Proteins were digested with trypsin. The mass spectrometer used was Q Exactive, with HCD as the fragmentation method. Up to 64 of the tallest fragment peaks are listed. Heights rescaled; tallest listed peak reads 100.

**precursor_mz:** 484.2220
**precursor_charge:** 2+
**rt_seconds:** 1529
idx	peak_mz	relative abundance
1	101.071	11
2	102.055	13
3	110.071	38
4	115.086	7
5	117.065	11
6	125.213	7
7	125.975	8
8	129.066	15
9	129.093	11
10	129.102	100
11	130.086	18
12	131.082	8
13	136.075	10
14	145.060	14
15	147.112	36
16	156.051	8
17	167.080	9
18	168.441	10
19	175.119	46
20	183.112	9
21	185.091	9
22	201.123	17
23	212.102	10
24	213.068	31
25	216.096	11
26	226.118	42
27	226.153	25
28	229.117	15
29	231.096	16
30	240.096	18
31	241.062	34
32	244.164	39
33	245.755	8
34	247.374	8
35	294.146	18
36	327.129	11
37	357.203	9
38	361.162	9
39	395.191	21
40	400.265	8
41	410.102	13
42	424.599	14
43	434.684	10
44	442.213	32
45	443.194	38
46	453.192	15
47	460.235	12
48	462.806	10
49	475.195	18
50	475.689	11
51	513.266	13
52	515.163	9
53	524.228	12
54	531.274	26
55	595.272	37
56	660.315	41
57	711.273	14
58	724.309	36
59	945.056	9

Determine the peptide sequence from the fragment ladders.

The precursor ion at m/z 484.2220 carries charge 2+, so its neutral mass is 966.429 Da.

With water plus a proton (19.018) as the starting point, the y ladder from the C-terminus reads:
y1 147.112: +128.094 = K
y2 294.146: +147.034 = M(+15.99)
y3 395.191: +101.045 = T
y4 524.228: +129.037 = E
y5 595.272: +71.044 = A
y6 724.309: +129.037 = E
Intact peptide (MH+) less the final y ion: 243.13 = a gap consistent with D + K, or R + S

Partial sequence: (243.13 Da)EAETM(ox)K.

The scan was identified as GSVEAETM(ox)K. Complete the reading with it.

Gap 243.13 -> GSV (243.122)
Peptide mass: 966.433 Da (calculated).

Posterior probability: 99%
Explained peaks: 129.102 is y1-18 | 226.118 is b3-18 | 660.315 is y6-64 | 595.272 is y5 | 147.112 is y1 | 724.309 is y6 | 531.274 is y5-64 | 395.191 is y3 | 294.146 is y2 | 130.086 is y1-17 | 145.060 is b2 | 102.055 is Imm-E | 524.228 is y4 | 460.235 is y4-64 | 117.065 is a2